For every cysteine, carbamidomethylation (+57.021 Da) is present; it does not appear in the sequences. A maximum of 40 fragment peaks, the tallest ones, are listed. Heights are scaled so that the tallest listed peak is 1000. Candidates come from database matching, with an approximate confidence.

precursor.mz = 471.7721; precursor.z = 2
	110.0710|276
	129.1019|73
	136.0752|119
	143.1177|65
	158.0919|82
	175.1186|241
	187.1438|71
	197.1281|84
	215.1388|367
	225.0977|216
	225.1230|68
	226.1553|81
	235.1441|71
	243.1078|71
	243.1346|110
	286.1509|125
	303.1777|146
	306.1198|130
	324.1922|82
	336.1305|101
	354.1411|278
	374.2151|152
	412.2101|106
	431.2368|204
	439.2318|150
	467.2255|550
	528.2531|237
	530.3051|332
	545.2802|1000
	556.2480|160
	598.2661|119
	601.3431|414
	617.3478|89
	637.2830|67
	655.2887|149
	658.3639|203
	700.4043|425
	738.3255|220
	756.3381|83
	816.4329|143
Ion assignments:
175.1186	y1
303.1777	y3
374.2151	y4
530.3051	y6
601.3431	y7
700.4043	y8
243.1346	b2
158.0919	y1-NH3
286.1509	y3-NH3
225.1230	b2-H2O
324.1922	b3-H2O
215.1388	a2
ID: EIVAGVAAGR
Confidence: 99%
Monoisotopic mass: 941.5294 Da
Backbone bonds with an ion: 6 of 9
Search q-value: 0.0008
Organism: Mycobacterium tuberculosis
Neutral mass: 941.530 Da
Order not shown by the fragments: E1-I2, G5-V6, A8-G9
Apparently also in the isolation window: HSEIMGTINQQR, 3+, precursor 471.90. Ions: b2 225.0977, b3 354.1411, y3 431.2368, b4 467.2255, y4 545.2802, b5 598.2661, b6 655.2887, y5 658.3639, b7 756.3381, y7 816.4329

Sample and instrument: This sample is of Mycobacterium tuberculosis H37Rv origin. Digested with trypsin. Tandem mass spectra were obtained on Orbitrap Eclipse.